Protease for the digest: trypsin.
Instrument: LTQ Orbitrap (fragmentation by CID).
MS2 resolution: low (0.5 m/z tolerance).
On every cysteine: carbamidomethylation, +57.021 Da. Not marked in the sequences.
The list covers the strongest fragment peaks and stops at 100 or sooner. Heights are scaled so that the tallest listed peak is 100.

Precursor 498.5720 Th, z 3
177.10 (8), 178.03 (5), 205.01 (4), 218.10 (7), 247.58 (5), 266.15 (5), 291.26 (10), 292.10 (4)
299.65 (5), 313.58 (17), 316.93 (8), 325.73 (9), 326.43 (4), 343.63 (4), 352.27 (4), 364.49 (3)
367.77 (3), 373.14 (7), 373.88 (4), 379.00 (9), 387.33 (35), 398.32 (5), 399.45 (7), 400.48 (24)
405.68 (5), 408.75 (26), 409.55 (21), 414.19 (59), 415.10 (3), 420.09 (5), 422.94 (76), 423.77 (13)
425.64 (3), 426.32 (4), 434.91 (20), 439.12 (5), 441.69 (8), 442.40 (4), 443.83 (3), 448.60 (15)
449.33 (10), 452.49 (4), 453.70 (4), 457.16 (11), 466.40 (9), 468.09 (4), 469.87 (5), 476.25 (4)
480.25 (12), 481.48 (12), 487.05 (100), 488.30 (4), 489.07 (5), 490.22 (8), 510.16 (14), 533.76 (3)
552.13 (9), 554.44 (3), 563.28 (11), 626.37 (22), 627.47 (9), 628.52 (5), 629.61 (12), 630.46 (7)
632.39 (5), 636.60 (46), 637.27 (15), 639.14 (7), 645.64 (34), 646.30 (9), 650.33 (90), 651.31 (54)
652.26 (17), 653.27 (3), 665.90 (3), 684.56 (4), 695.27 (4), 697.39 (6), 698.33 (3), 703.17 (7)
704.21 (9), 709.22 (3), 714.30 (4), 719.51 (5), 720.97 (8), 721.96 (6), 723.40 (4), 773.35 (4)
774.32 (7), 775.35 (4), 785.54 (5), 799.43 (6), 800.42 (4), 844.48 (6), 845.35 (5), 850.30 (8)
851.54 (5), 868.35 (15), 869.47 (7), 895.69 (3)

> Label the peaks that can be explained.
y2 (218.10), y4 (476.25), y5 (563.28), y6 (650.33), y6^2 (325.73), y8 (868.35), y8^2 (434.91), y12^2 (645.64), b6 (626.37), b6^2 (313.58), b7 (773.35), b7^2 (387.33), b8 (844.48), b8^2 (422.94), b9^2 (466.40), b10^2 (510.16), b5-H2O (480.25), a2 (177.10), b6 iso1 (627.47), y8 iso1 (869.47)

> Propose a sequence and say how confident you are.
GFGHVQFASSEEAK (0.99)